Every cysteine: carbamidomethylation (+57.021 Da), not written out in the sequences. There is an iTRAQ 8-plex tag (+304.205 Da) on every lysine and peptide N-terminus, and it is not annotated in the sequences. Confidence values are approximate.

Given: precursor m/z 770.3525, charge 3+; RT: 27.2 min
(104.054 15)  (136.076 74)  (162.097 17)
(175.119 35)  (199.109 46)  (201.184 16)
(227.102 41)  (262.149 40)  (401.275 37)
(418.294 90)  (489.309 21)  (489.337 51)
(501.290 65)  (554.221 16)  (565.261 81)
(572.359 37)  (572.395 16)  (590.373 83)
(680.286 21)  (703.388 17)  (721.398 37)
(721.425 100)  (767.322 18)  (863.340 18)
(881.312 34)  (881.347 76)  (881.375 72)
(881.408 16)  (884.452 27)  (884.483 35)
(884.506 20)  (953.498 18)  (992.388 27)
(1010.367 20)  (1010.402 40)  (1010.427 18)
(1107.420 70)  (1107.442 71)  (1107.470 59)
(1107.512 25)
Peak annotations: 175.119 is y1 | 262.149 is y2 | 565.261 is y5 | 680.286 is y6 | 767.322 is y7 | 881.347 is y9 | 1010.402 is y10 | 1107.442 is y11 | 554.221 is y11 2+ | 418.294 is b1 | 489.337 is b2 | 590.373 is b3 | 721.425 is b4 | 884.483 is b5 | 863.340 is y9-H2O | 992.388 is y10-H2O | 953.498 is b6-H2O | 199.109 is int(PE-CO) | 227.102 is int(PE) | 104.054 is imm(M) | 136.076 is imm(Y)
Proposed peptide: LATMYSSGSPEGGSDSSESR
Certainty: 99%
Could also be: none
Calculated monoisotopic mass: 2308.0432 Da
Matched intensity: 62%
From protein: E3 ubiquitin-protein ligase (HECTD1, A0ABI7Z9K0)
Order not fixed by the main ion series: S6-S9, S16-E18

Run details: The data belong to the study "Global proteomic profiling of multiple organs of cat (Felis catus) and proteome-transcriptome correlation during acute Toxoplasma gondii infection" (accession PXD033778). The origin of the sample is Felis catus. The sample: time: 7 days post-infection. Proteins were proteolysed with trypsin. The instrument in this experiment was TripleTOF 5600.